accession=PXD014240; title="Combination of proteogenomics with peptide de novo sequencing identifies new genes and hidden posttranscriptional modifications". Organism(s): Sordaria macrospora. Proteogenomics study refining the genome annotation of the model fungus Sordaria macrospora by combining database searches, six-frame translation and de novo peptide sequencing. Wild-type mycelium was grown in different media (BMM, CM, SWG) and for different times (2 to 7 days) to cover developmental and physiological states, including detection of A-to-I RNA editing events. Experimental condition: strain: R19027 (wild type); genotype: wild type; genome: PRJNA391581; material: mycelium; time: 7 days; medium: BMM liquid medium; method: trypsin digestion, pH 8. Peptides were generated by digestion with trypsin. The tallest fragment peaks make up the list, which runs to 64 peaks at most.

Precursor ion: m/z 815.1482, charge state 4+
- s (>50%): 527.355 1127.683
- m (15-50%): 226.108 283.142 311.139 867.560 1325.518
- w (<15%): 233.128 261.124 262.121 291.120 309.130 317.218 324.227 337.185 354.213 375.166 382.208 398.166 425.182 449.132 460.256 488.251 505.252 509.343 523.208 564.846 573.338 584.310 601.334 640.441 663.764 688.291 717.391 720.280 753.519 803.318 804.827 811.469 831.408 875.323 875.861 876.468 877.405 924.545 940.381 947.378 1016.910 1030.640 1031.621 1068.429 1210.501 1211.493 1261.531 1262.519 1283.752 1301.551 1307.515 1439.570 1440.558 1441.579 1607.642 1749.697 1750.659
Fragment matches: 317.22 y3 +LGK, 527.36 y5 +PL, 640.44 y6 +L, 753.52 y7 +L, 867.56 y8 +N, 1030.64 y9 +Y, 1127.68 y10 +P, 1283.75 y12 +GV, 311.14 b2 +YF, 425.18 b3 +N, 947.38 b8, 1301.55 b12, 1749.70 b16, 283.14 a2, 261.12 internal-IM(+15.99), 324.23 internal-LLP, 375.17 internal-PYN, 382.21 internal-PQGV, 398.17 internal-DPQG, 449.13 internal-M(+15.99)GED, 488.25 internal-PYNL, 523.21 internal-PC(+57.02)GAH, 601.33 internal-PYNLL
Top hit: YFNPC(+57.02)GAHPSGIM(+15.99)GEDPQGVPYNLLPLLGK
Confidence: very likely
Mods: carbamidomethylation on C5 and oxidation on M13
Formula: C147H221N37O43S2
Monoisotopic mass: 3256.5685 Da
Precursor error: -1.5 ppm
Protein: UDP-glucose 4-epimerase (SMACR_01166, A0A8S8ZHJ5)
Residues: 195-224
Organism: Sordaria macrospora
Observed mass: 3256.564 Da